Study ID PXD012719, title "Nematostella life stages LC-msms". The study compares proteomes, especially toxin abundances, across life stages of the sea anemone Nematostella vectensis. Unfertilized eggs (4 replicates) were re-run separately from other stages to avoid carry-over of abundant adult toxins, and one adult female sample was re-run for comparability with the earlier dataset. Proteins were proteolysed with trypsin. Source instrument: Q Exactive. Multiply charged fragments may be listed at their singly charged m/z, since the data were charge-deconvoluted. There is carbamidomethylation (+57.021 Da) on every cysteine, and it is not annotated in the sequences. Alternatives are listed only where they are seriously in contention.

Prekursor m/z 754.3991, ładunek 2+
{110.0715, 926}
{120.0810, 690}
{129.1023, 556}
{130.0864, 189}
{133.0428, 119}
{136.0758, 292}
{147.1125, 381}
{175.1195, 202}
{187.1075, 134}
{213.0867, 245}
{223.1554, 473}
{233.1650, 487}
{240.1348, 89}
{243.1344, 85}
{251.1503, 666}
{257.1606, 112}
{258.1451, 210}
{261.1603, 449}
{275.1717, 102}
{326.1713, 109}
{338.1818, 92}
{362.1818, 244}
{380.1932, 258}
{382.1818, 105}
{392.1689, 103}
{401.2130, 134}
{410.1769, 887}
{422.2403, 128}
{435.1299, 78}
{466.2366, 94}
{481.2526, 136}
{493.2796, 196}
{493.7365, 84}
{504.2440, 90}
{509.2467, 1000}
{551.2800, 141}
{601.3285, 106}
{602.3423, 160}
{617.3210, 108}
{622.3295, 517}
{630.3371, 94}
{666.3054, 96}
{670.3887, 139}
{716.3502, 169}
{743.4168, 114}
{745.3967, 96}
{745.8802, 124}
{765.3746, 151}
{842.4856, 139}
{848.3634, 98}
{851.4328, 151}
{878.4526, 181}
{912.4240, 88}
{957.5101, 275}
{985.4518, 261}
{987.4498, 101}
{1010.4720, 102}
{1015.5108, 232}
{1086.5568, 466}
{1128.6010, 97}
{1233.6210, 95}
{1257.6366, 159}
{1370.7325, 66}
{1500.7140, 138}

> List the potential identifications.
HLELHLVDEFQK (0.99)

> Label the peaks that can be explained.
147.11 = y1 | 275.17 = y2 | 422.24 = y3 | 551.28 = y4 | 666.31 = y5 | 765.37 = y6 | 878.45 = y7 | 1015.51 = y8 | 1128.60 = y9 | 1257.64 = y10 | 1370.73 = y11 | 251.15 = b2 | 380.19 = b3 | 493.28 = b4 | 630.34 = b5 | 743.42 = b6 | 842.49 = b7 | 957.51 = b8 | 1086.56 = b9 | 1233.62 = b10 | 617.32 = b10++ | 129.10 = y1-H2O | 130.09 = y1-NH3 | 257.16 = y2-H2O | 258.15 = y2-NH3 | 362.18 = b3-H2O | 223.16 = a2 | 602.34 = a5 | 745.40 = precursor-H2O++ | 745.88 = precursor-NH3++ | 243.13 = int. LE | 110.07 = imm(H) | 120.08 = imm(F)

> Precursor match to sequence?
theoretical_mz=754.3988; error=+0.4 ppm.

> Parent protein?
Vacuolar protein sorting-associated protein 35 (NEMVEDRAFT_v1g161846, A7RRD4), residues 47 to 58.